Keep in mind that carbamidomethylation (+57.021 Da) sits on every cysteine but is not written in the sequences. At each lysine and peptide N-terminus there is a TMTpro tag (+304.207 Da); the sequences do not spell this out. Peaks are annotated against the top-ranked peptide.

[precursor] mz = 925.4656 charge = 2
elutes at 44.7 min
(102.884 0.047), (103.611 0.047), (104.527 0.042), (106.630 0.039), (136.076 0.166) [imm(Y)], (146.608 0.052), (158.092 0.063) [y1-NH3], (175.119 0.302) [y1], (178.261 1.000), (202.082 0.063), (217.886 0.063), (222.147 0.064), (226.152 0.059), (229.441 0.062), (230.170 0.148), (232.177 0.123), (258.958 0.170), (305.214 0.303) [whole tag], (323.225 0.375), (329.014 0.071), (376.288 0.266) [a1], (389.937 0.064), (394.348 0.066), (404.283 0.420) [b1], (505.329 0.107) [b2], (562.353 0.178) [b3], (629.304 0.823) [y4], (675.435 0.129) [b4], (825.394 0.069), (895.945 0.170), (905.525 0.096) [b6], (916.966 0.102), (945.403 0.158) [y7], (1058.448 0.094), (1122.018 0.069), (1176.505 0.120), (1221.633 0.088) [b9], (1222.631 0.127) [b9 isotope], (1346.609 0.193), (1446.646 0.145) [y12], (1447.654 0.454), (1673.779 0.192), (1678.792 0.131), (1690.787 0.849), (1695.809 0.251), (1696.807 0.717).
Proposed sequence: VTGLTENSDYQYR - 0.99
PTMs: only the fixed ones
Formula: C74[13C]7H125N19[15N]2O28
Calculated monoisotopic mass: 1848.9178 Da
Precursor error: -0.6 ppm
Intensity explained: 36%
Bonds covered: 7 of 12
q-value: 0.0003
From protein: Titin (Ttn, A2ASS6)
Organism: Mus musculus
Neutral mass: 1848.917 Da
Order not shown by the fragments: T5-E6, N7-D9, Y10-Y12

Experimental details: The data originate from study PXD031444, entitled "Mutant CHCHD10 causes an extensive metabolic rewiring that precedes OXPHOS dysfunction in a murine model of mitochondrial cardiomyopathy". Source species: Mus musculus. Sample conditions: material: heart. The enzyme used for digestion was trypsin. Instrument: Orbitrap Fusion Lumos; fragmentation: HCD.